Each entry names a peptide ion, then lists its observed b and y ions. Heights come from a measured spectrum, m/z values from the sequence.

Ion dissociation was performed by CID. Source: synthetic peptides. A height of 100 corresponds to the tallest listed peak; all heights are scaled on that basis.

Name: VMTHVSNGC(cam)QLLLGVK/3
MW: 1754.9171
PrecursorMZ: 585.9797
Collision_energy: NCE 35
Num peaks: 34
231.116 7 b2
246.181 5 y2
303.203 41 y3
321.731 4 y6^2
332.164 4 b3
385.760 16 y7^2
413.697 11 b8^2
416.287 50 y4
465.776 38 y8^2
469.223 5 b4
493.713 59 b9^2
529.371 100 y5
551.308 7 y10^2
557.742 61 b10^2
568.291 38 b5
594.824 4 y11^2
614.284 34 b11^2
642.455 82 y6
644.358 11 y12^2
655.323 7 b6
670.826 30 b12^2
712.888 5 y13^2
727.368 27 b13^2
755.879 29 b14^2
763.411 77 y14^2
769.366 23 b7
770.513 93 y7
805.413 86 b15^2
826.388 11 b8
828.932 20 y15^2
930.544 7 y8
986.418 9 b9
987.566 9 y9
1114.477 4 b10

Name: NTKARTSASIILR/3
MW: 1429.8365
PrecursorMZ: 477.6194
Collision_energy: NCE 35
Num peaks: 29
172.600 3 b3^2
175.119 4 y1
201.147 2 y3^2
257.689 3 y4^2
286.169 3 b5^2
288.203 7 y2
301.205 2 y5^2
336.724 3 y6^2
344.193 12 b3
380.240 9 y7^2
401.287 40 y3
415.230 17 b4
430.764 2 y8^2
459.244 29 b9^2
508.814 9 y9^2
514.371 14 y4
515.786 10 b10^2
544.333 100 y10^2
571.331 2 b5
572.328 6 b11^2
601.403 28 y5
608.380 1 y11^2
628.870 1 b12^2
658.904 27 y12^2
672.440 10 y6
759.472 4 y7
830.448 4 b8
860.520 1 y8
917.480 2 b9

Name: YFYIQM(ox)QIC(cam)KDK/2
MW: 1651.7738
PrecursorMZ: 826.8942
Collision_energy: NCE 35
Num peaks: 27
262.140 11 y2
311.139 40 b2
390.235 16 y3
469.725 4 y7^2
474.202 66 b3
533.755 11 y8^2
550.265 59 y4
587.286 11 b4
590.297 31 y9^2
663.349 33 y5
671.828 100 y10^2
696.328 6 b10^2
715.345 11 b5
745.363 31 y11^2
753.841 6 b11^2
791.408 32 y6
862.380 8 b6
938.443 50 y7
990.439 12 b7
1066.502 74 y8
1103.523 26 b8
1179.586 48 y9
1263.554 11 b9
1342.649 25 y10
1391.649 6 b10
1489.718 1 y11
1506.676 27 b11

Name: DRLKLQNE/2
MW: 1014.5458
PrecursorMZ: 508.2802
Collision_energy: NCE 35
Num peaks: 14
262.103 20 y2
272.135 10 b2
372.716 5 y6^2
377.732 9 b6^2
385.219 12 b3
390.162 7 y3
434.754 14 b7^2
450.767 100 y7^2
513.314 11 b4
626.398 18 b5
631.341 6 y5
744.425 7 y6
754.457 35 b6
868.500 3 b7

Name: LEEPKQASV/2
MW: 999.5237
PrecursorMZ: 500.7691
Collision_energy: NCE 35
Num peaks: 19
205.118 11 y2
243.134 74 b2
276.155 2 y3
315.184 2 y6^2
372.177 50 b3
379.706 6 y7^2
398.714 2 b7^2
404.214 2 y4
442.230 25 b8^2
444.227 3 y8^2
469.229 3 b4
532.309 4 y5
597.324 1 b5
629.362 100 y6
725.383 5 b6
758.404 87 y7
796.420 19 b7
883.452 18 b8
887.447 4 y8

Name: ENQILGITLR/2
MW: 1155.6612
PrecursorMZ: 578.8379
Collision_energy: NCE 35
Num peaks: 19
175.119 2 y1
244.093 2 b2
288.203 7 y2
336.724 1 y6^2
372.151 6 b3
389.251 78 y3
457.295 3 y8^2
485.235 13 b4
502.335 11 y4
514.317 1 y9^2
559.356 100 y5
598.320 15 b5
655.341 3 b6
672.440 56 y6
768.425 14 b7
785.524 17 y7
869.473 3 b8
913.583 6 y8
982.557 1 b9

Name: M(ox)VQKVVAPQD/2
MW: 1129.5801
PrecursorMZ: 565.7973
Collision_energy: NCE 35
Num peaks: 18
247.111 2 b2
262.103 3 y2
359.156 76 y3
375.170 2 b3
430.193 44 y4
435.249 2 b8^2
442.745 1 y8^2
492.280 3 y9^2
499.279 12 b9^2
503.265 2 b4
529.262 4 y5
602.333 6 b5
628.330 1 y6
701.401 53 b6
756.425 3 y7
772.439 100 b7
869.491 2 b8
884.484 6 y8

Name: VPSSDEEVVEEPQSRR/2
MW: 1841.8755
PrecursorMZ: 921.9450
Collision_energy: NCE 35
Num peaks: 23
486.219 4 b5
550.296 8 y9^2
614.818 6 y10^2
615.262 6 b6
643.363 21 y5
679.339 100 y11^2
736.852 3 y12^2
744.305 11 b7
772.406 18 y6
780.368 11 y13^2
823.884 54 y14^2
834.889 1 b15^2
843.373 11 b8
872.411 12 y15^2
901.449 5 y7
942.441 3 b9
1000.517 4 y8
1071.484 9 b10
1099.585 6 y9
1200.527 8 b11
1228.628 4 y10
1357.671 2 y11
1668.771 7 b15

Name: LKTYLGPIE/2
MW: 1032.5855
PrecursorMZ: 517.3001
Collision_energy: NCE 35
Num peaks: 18
148.060 3 y1
242.186 20 b2
261.145 4 y2
343.234 3 b3
358.197 13 y3
387.231 5 b7^2
415.219 100 y4
443.773 13 b8^2
460.758 2 y8^2
506.297 17 b4
528.303 14 y5
619.381 100 b5
676.403 14 b6
691.366 7 y6
773.456 5 b7
792.414 58 y7
886.540 60 b8
920.509 4 y8